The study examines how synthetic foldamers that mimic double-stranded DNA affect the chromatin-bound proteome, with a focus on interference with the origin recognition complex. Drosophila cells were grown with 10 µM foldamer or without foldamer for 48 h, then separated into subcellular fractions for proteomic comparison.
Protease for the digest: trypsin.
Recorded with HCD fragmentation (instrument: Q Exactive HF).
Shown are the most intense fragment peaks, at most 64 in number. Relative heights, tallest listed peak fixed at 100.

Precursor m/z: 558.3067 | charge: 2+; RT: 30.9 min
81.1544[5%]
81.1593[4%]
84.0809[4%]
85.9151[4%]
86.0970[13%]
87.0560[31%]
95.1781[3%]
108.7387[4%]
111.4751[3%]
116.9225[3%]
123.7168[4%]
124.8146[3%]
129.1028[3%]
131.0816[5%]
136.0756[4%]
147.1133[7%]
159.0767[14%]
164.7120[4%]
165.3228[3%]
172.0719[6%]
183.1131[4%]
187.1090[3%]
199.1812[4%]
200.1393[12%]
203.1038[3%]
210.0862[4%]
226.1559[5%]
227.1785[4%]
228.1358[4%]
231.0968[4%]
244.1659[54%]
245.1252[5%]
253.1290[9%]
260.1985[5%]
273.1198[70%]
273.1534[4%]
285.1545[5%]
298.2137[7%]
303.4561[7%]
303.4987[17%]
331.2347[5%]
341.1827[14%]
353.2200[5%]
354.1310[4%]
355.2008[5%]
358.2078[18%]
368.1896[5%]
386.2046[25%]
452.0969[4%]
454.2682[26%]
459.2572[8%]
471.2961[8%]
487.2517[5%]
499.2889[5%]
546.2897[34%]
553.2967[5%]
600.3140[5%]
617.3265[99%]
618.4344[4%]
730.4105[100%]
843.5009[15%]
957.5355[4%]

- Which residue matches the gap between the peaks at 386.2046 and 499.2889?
  The interval measures 113.0843 and matches leucine or isoleucine (L/I), residue mass 113.0841.

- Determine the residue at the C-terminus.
  The residue is lysine (K).

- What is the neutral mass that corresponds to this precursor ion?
  (m/z − 1.00728) × 2 = 1114.599 Da.

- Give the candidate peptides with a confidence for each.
  TGNLLASSQPK, probability 0.99

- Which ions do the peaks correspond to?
  84.0809 imm(K-NH3)
86.0970 imm(L/I)
87.0560 imm(N)
129.1028 y1-H2O
131.0816 a2
147.1133 y1
159.0767 b2
172.0719 int(GN)
200.1393 int(NL-CO)
226.1559 y2-H2O
228.1358 int(NL)
244.1659 y2
245.1252 a3
273.1198 b3
285.1545 int(GNL)
298.2137 int(LLA)
355.2008 y3-NH3
358.2078 a4
368.1896 b4-H2O
386.2046 b4
459.2572 y4
471.2961 a5
499.2889 b5
546.2897 y5
553.2967 b6-NH3
617.3265 y6
730.4105 y7
843.5009 y8
957.5355 y9

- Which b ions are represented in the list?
  b2, b3, b4 and b5.

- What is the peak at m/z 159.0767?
  Ion: b2. m/z: 159.0767. Corresponds to the first 2 residues (TG), charge 1+.